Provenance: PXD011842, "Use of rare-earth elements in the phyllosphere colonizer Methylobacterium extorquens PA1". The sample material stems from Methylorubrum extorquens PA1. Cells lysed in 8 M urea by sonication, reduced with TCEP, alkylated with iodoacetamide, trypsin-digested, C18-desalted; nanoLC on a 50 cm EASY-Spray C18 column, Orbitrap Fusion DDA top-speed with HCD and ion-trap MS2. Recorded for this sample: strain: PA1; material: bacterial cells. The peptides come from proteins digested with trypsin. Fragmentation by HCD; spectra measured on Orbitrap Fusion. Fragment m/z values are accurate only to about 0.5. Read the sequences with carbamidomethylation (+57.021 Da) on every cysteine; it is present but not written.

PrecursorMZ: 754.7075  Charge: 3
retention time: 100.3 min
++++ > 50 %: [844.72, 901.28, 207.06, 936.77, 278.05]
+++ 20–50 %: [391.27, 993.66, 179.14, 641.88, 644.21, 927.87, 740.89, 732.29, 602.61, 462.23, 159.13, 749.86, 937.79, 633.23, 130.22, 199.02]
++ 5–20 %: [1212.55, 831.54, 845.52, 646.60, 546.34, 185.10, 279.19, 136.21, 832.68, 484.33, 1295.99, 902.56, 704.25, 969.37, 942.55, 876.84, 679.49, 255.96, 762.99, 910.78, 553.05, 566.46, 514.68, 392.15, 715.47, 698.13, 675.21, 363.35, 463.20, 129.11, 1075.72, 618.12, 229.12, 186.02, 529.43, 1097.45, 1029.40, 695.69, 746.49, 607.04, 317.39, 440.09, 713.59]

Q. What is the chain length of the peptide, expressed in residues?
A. The peptide has 20 residues.

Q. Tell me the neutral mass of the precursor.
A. The m/z less the proton mass (1.00728), all multiplied by 3, is 2261.101 Da.

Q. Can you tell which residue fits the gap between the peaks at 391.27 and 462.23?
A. The residue matching the gap of 70.96 is alanine (A), residue mass 71.04.

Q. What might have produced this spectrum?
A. (carb)-YALALYELAHDQGQVDDVAK
Match confidence: fairly confident, 90%

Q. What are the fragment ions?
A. [(129.11, "y(1)-H2O"), (136.21, "Imm-Y"), (159.13, "y(3)++"), (179.14, "a(1)"), (207.06, "b(1)"), (278.05, "b(2)"), (317.39, "y(3)"), (363.35, "a(3)"), (391.27, "b(3)"), (392.15, "b(3) isotope"), (462.23, "b(4)"), (641.88, "y(12)++"), (646.60, "y(6)"), (762.99, "y(14)++"), (831.54, "y(8)"), (844.72, "y(15)++"), (901.28, "y(16)++"), (936.77, "y(17)++"), (942.55, "y(9)-NH3")]

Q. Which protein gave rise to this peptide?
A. ATP synthase subunit delta (atpH, A9W2R4), residues 18 to 37.